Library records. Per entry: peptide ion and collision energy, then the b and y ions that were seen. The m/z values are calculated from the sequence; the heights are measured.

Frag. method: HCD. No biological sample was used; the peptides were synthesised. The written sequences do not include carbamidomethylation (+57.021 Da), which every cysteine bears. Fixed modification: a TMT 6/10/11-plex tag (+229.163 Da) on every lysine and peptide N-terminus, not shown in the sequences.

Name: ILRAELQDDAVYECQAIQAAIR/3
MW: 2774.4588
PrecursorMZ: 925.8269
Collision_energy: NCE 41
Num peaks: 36
175.119 250 y1
288.203 40 y2
306.723 40 b3^2
343.254 100 b1
359.240 50 y3
406.763 100 b5^2
430.277 80 y4
456.338 50 b2
463.305 30 b6^2
527.335 80 b7^2
558.336 120 y5
584.848 240 b8^2
612.439 20 b3
642.361 999 b9^2
671.420 110 y6
677.880 320 b10^2
727.414 160 b11^2
742.457 140 y7
808.946 50 b12^2
812.519 50 b5
870.516 90 y8
873.467 50 b13^2
925.603 20 b6
953.483 10 b14^2
1030.546 150 y9
1053.662 10 b7
1159.589 90 y10
1160.571 50 y20^2
1168.689 50 b8
1283.716 180 b9
1322.652 110 y11
1354.753 50 b10
1421.721 20 y12
1453.821 20 b11
1492.758 30 y13
1607.785 10 y14

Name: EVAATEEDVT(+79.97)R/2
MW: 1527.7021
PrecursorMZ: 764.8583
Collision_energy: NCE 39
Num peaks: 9
175.119 539 y1
359.213 999 b1
458.281 559 b2
529.318 619 b3
600.355 539 b4
701.403 370 b5
830.446 320 b6
959.488 230 b7
1074.515 749 b8

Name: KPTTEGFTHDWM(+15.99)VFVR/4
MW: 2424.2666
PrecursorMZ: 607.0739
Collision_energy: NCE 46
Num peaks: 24
175.119 480 y1
274.187 60 y2
294.218 180 b1^2
342.744 10 b2^2
393.268 90 b3^2
421.256 140 y3
443.792 180 b4^2
486.610 20 b9^3
508.313 480 b5^2
520.324 200 y4
524.952 130 b10^3
536.824 999 b6^2
587.428 260 b1
610.358 400 b7^2
660.882 230 b8^2
667.360 30 y5
729.411 20 b9^2
785.529 10 b3
786.925 40 b10^2
853.439 20 y6
968.466 20 y7
1015.619 30 b5
1072.640 70 b6
1219.709 20 b7

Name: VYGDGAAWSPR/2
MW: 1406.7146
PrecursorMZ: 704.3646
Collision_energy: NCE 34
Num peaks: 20
175.119 140 y1
272.172 250 y2
329.239 689 b1
359.204 100 y3
492.302 180 b2
545.283 50 y4
549.323 60 b3
616.320 40 y5
664.350 629 b4
687.357 40 y6
721.372 100 b5
744.379 999 y7
792.409 210 b6
859.406 40 y8
863.446 430 b7
916.427 170 y9
1049.525 110 b8
1079.490 390 y10
1136.557 100 b9
1233.610 30 b10